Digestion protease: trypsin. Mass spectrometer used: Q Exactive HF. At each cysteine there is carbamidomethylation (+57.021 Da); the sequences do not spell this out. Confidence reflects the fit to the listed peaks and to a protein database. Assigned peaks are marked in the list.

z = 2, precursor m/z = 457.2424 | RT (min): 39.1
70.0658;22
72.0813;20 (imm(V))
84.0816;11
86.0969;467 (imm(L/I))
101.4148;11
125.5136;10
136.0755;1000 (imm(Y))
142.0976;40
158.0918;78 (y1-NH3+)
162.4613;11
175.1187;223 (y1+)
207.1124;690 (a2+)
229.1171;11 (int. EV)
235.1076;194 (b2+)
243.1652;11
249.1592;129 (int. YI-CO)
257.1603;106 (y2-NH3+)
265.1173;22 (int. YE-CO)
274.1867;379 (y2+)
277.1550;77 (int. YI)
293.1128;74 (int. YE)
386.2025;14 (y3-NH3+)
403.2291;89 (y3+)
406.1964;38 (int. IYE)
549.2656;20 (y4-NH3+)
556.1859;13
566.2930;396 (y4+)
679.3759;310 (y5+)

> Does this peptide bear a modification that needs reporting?
Nope.

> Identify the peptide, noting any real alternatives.
AYIYEVR [99%]

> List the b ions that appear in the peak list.
b2.